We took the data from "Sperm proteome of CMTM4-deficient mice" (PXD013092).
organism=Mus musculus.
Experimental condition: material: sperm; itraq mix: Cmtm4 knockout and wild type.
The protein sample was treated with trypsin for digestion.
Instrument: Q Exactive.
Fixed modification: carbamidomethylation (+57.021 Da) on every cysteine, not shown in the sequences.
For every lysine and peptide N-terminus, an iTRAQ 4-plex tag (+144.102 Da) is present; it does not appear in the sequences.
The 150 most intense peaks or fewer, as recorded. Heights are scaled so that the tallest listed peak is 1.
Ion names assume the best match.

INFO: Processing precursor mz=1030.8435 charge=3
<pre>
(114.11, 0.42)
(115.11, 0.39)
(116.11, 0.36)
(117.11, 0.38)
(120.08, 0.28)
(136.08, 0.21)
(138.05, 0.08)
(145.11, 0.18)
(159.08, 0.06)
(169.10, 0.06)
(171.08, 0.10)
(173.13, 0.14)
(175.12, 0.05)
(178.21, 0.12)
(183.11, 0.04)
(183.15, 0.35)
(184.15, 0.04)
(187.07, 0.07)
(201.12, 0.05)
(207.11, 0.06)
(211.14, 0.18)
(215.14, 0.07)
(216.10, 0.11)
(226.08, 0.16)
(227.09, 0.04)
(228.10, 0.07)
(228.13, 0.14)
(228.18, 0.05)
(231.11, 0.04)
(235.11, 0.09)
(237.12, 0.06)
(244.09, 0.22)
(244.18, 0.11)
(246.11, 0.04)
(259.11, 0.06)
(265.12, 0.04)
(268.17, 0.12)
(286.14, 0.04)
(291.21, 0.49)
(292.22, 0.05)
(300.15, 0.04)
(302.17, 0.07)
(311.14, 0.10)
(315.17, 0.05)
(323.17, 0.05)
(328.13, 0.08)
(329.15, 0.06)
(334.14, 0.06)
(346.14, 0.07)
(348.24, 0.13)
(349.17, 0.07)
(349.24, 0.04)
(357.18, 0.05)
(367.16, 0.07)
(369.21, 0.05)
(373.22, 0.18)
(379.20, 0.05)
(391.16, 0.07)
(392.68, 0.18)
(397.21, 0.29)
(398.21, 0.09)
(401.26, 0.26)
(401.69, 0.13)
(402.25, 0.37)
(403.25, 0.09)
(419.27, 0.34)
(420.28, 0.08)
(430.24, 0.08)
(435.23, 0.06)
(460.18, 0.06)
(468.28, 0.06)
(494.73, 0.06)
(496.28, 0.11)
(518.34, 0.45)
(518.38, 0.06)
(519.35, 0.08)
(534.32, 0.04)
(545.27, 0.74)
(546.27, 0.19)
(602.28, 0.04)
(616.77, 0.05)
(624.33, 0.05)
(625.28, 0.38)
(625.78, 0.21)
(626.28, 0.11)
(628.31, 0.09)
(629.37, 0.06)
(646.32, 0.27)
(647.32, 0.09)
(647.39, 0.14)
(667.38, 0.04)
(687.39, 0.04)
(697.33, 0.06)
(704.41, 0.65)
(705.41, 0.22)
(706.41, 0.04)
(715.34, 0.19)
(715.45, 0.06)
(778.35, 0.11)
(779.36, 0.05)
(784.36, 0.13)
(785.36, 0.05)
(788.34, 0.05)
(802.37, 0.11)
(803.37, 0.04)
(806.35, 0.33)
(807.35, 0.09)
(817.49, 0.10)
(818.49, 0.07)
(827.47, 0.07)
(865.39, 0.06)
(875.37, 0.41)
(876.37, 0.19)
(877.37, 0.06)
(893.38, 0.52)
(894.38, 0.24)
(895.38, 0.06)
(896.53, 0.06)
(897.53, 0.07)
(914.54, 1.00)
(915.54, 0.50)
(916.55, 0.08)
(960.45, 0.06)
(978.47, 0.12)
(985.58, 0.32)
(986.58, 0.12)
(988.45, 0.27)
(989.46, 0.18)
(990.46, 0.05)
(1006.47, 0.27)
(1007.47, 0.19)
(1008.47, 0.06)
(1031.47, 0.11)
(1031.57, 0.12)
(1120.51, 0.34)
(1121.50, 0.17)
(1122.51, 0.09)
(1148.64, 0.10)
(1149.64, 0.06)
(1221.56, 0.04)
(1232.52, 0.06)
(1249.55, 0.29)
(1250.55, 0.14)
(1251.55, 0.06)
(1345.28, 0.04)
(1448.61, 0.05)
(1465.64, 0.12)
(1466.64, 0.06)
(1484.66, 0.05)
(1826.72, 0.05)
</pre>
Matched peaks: 291.21 = y1, 419.27 = y2, 518.34 = y3, 647.39 = y4, 704.41 = y5, 817.49 = y6, 914.54 = y7, 985.58 = y8, 1148.64 = y9, 244.18 = b1, 373.22 = b2, 430.24 = b3, 545.27 = b4, 646.32 = b5, 806.35 = b6, 893.38 = b7, 1006.47 = b8, 1120.51 = b9, 1249.55 = b10, 401.26 = y2-18, 629.37 = y4-18, 896.53 = y7-18, 897.53 = y7-17, 628.31 = b5-18, 788.34 = b6-18, 875.37 = b7-18, 988.45 = b8-18, 1232.52 = b10-17, 1465.64 = b12-18, 402.25 = a3, 778.35 = a6, 865.39 = a7, 978.47 = a8, 1221.56 = a10, 159.08 = int. TG, 169.10 = int. AP, 173.13 = int. SL-28, 183.11 = int. SL-18, 183.15 = int. PI-28, 187.07 = int. EG, 201.12 = int. SL, 207.11 = int. FS-28, 211.14 = int. PI, 215.14 = int. IT, 216.10 = int. NE-28, 226.08 = int. NE-18, 228.10 = int. TGS-18, 228.13 = int. LN, 235.11 = int. FS, 237.12 = int. TY-28, 244.09 = int. NE, 246.11 = int. TGS, 265.12 = int. TY, 268.17 = int. PIG, 286.14 = int. GEV, 300.15 = int. IGE, 302.17 = int. SIT, 315.17 = int. SLN, 357.18 = int. LNE, 391.16 = int. NEF, 397.21 = int. PIGE, 496.28 = int. PIGEV, 624.33 = int. PIGEVQ, 120.08 = imm. F, 136.08 = imm. Y, 114.11 = reporter, 115.11 = reporter, 116.11 = reporter, 117.11 = reporter, 184.15 = int. PI-28 13C, 227.09 = int. NE-18 13C, 292.22 = y1 13C, 398.21 = int. PIGE 13C, 403.25 = a3 13C, 420.28 = y2 13C, 519.35 = y3 13C, 546.27 = b4 13C, 647.32 = b5 13C, 705.41 = y5 13C, 706.41 = y5 13C2, 779.36 = a6 13C, 807.35 = b6 13C, 818.49 = y6 13C, 876.37 = b7-18 13C, 877.37 = b7-18 13C2, 894.38 = b7 13C, 895.38 = b7 13C2, 915.54 = y7 13C, 916.55 = y7 13C2, 986.58 = y8 13C, 989.46 = b8-18 13C, 990.46 = b8-18 13C2, 1007.47 = b8 13C, 1008.47 = b8 13C2, 1149.64 = y9 13C, 1250.55 = b10 13C, 1251.55 = b10 13C2, 1466.64 = b12-18 13C
Sequence: VEGDTCSLNEFSITGSTYAPIGEVQK
Conf.: 0.99
Next best: none
Modifications: only the fixed ones; Calculated mass: 3089.5107 Da; Error: -0.7 ppm; Explained intensity: 79%; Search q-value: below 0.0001; Protein: Sarcoplasmic/endoplasmic reticulum calcium ATPase 2 (Atp2a2, O55143); Location: 372-397; Neutral mass: 3089.509 Da